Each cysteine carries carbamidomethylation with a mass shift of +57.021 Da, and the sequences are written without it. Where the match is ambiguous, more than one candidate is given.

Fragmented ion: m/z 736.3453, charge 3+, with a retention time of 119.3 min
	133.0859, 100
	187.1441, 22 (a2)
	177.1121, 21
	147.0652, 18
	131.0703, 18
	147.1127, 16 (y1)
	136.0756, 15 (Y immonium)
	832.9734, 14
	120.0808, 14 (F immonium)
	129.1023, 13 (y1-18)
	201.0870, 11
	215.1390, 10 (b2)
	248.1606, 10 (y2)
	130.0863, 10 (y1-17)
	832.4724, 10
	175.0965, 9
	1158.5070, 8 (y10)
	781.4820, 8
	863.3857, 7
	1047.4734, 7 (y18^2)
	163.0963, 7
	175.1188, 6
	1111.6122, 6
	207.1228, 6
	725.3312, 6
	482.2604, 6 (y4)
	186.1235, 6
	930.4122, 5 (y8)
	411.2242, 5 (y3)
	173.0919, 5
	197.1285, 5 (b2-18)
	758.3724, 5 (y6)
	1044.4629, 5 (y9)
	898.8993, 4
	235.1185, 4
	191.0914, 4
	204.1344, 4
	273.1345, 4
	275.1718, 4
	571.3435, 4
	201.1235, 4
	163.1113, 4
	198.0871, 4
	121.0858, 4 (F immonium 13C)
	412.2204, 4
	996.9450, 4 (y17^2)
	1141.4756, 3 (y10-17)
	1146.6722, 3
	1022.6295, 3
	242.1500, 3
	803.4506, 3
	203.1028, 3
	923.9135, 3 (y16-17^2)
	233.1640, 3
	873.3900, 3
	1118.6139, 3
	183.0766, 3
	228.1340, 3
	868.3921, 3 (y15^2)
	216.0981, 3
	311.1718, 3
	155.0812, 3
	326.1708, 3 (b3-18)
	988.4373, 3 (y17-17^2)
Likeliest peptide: ITEQLIEAINNGDFEAYTK with a calcium ion in place of two protons (+37.947 Da) (unlocalised)
Conf.: highly likely, 90%
Protein: Calcium/calmodulin-dependent protein kinase type II subunit gamma (CAMK2G, Q13555)
Protein positions: 433-451
Organism: Homo sapiens
Neutral mass: 2206.014 Da

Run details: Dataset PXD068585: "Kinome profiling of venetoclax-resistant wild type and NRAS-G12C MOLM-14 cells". This one is from Homo sapiens. Cell lysates (1 mg protein) enriched on multiplexed kinase inhibitor beads, eluted, reduced/alkylated, trypsin digested, C18 desalted; 120-min C18 nanoLC gradient, Orbitrap DDA (HCD, 20 dependent scans). Sample details: strain: MOLM-14; material: cells; genotype: NRAS G12C; extract: multiplexed kinase inhibitor bead enrichment. For digestion, trypsin was used. Instrument used: Q Exactive HF. Fragmentation used: HCD.